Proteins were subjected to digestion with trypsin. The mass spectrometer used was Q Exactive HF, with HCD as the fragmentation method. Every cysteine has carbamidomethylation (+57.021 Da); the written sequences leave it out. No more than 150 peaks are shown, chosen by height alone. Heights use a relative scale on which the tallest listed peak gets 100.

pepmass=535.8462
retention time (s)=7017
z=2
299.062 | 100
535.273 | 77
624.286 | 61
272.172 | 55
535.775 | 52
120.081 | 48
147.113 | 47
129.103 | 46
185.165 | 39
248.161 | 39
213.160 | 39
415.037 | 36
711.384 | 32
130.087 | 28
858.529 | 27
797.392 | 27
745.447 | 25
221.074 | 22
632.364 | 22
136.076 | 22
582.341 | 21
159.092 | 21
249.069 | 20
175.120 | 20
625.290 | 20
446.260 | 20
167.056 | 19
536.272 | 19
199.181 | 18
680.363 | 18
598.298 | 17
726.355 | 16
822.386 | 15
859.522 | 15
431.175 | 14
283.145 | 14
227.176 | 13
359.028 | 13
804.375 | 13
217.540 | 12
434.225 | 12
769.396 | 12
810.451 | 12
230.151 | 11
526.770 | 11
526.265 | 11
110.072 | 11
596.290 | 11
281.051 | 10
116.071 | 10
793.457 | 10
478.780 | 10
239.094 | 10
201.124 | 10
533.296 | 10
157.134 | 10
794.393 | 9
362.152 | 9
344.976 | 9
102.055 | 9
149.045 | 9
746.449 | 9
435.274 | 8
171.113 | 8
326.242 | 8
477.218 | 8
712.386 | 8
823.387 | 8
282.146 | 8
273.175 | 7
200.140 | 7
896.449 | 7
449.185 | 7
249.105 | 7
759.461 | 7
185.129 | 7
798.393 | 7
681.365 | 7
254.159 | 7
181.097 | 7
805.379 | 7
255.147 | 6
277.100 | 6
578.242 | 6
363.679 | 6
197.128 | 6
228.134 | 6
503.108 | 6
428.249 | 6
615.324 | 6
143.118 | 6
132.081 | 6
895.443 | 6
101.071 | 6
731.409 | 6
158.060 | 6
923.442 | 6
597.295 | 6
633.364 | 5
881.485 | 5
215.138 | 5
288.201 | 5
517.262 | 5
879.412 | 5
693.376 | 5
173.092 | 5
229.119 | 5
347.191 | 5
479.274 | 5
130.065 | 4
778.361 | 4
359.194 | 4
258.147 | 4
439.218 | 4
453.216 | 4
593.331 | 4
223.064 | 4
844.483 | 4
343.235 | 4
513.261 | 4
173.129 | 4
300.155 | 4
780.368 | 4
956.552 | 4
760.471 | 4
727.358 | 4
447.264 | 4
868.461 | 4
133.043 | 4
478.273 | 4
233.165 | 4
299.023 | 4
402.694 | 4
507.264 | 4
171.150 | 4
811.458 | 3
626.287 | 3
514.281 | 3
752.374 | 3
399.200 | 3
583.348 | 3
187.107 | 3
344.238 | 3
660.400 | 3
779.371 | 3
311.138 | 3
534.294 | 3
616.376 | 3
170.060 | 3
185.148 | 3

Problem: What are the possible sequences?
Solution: VLILVVSAEK - 0.99

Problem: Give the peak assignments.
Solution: 147.113 = y1, 129.103 = y1-H2O, 185.165 = a2, 213.160 = b2, 130.087 = y1-NH3, 858.529 = y8, 745.447 = y7, 632.364 = y6, 434.225 = y4, 533.296 = y5, 102.055 = imm(E), 746.449 = y7 13C, 326.242 = b3, 633.364 = y6 13C, 347.191 = y3, 258.147 = y2-H2O, 534.294 = y5 13C

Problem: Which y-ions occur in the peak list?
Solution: y1, y3, y4, y5, y6, y7 and y8.

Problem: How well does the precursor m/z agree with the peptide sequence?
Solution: The deviation from the calculated m/z of 535.8446 is +2.9 ppm.

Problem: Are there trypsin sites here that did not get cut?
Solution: Missed cleavages: none.